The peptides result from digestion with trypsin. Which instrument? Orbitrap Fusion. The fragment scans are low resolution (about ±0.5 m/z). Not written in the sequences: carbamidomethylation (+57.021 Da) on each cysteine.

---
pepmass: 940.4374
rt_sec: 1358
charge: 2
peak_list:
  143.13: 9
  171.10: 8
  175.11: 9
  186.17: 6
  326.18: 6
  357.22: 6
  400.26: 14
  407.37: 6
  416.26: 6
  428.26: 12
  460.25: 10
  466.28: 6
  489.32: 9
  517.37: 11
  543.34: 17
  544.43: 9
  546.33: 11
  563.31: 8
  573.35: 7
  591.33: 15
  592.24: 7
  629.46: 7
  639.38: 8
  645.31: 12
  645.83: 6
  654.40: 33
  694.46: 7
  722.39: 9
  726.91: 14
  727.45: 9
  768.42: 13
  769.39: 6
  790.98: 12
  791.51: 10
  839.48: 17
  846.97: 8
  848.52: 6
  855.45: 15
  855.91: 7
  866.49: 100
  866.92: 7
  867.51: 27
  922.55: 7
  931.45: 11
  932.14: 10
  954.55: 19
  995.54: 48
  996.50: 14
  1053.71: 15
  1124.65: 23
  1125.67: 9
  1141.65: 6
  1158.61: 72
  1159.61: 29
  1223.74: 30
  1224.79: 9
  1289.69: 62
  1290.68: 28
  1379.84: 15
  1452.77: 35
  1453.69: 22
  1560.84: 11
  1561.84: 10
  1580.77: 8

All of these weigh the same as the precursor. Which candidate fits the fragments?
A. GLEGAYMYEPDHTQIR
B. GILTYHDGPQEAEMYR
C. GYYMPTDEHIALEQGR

Answer: A
Number of matched b and y ions: 20 for A, 4 for B and 3 for C.

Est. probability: 0.99
Labelled peaks: 175.11 [y1 +R]; 416.26 [y3 +QI]; 517.37 [y4 +T]; 654.40 [y5 +H]; 769.39 [y6 +D]; 866.49 [y7 +P]; 995.54 [y8 +E]; 1158.61 [y9 +Y]; 1289.69 [y10 +M]; 645.31 [y10²⁺]; 1452.77 [y11 +Y]; 726.91 [y11²⁺]; 1580.77 [y13 +GA]; 790.98 [y13²⁺]; 855.45 [y14²⁺ +E]; 171.10 [b2 +GL]; 357.22 [b4 +EG]; 428.26 [b5 +A]; 591.33 [b6 +Y]; 722.39 [b7 +M]; 848.52 [y7-H2O]; 489.32 [y8-H2O²⁺]; 1141.65 [y9-NH3]; 573.35 [b6-H2O]; 143.13 [a2]; 400.26 [a5]; 563.31 [a6]; 694.46 [a7]; 931.45 [precursor-H2O²⁺]; 592.24 [b6+i]; 1159.61 [y9+i]; 1290.68 [y10+i]; 1453.69 [y11+i]